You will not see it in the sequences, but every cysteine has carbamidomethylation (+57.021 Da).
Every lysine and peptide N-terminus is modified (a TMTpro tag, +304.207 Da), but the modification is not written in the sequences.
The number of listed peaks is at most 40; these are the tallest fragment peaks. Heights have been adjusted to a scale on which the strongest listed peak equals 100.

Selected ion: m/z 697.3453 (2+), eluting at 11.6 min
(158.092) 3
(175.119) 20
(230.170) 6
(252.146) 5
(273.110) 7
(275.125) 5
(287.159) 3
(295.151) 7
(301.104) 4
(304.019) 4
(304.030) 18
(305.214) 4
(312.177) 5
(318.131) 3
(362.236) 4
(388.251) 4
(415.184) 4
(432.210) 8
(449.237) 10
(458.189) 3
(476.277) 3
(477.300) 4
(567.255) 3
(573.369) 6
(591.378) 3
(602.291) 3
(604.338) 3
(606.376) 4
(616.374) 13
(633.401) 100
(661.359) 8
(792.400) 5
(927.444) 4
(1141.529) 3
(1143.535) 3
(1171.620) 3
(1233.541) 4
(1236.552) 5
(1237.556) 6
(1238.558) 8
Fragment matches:
y1: 175.119
y2: 312.177
y3: 449.237
b1: 362.236
b2: 476.277
b4: 604.338
b5: 661.359
y1-17: 158.092
y2-17: 295.151
y3-17: 432.210
b7-18: 927.444
cleaved tag: 305.214
Likeliest peptide: GNAGGM(+15.99)HHHR
Conf.: weak, 55%
Runners-up: GNAGGMH(+15.99)HHR, weak, 40%
The fragments leave the site open.
Observed mass: 1392.676 Da

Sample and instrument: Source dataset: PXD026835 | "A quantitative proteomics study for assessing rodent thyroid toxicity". Organism: Rattus norvegicus. Proteins were proteolysed with trypsin. Fragmentation by HCD; spectra measured on Q Exactive HF.